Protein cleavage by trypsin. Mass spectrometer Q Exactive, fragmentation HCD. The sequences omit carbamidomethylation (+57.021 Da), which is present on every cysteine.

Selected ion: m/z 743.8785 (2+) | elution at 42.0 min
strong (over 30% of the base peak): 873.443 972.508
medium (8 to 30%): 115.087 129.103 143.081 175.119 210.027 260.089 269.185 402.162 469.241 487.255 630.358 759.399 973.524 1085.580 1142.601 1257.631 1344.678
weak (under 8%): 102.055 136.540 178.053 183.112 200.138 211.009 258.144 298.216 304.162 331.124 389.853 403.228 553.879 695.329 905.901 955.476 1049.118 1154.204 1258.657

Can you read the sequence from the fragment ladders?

Precursor m/z 743.8785, charge 2+, neutral mass 1485.742 Da.

Starting from water plus a proton (19.018), the y series reads from the C-terminus:
y1 175.119: +156.101 = R
y2 304.162: +129.043 = E
y3 403.228: +99.066 = V
y5 630.358: +227.130 = tentatively A + R, or L/I + N, or Q + V, order unknown
y6 759.399: +129.041 = E
y7 873.443: +114.044 = N
y8 972.508: +99.065 = V
y9 1085.580: +113.072 = L/I
y10 1142.601: +57.021 = G
y11 1257.631: +115.030 = D
y12 1344.678: +87.047 = S
How far from the last y ion to MH+? 142.07 = a mass that would fit A + A

b ladder from the N-terminus, baseline proton = 1.007:
b2 143.081: +142.074 = a mass that would fit A + A
b ion 402.162: +259.081 = tentatively C(+57.02) + V, or M + Q, order unknown

These singly charged ions give only part of the sequence: (142.074 Da)SDGLVNE(227.130 Da)VER. L = Leu or Ile.

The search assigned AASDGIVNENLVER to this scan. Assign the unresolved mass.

AA accounts for the 142.074 gap (calc. 142.074).
NL accounts for the 227.130 gap (calc. 227.127).
Whole peptide: calculated 1485.742 Da, measured 1485.742.

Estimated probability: 0.99
Fragment ions: 175.119 y1 +R, 304.162 y2 +E, 403.228 y3 +V, 630.358 y5 +NL, 759.399 y6 +E, 873.443 y7 +N, 972.508 y8 +V, 1085.580 y9 +I, 1142.601 y10 +G, 1257.631 y11 +D, 1344.678 y12 +S, 143.081 b2 +AA, 402.162 b5 +SDG, 955.476 y8-NH3, 115.087 a2, 260.089 SDG internal, 331.124 ASDG internal, 102.055 imm E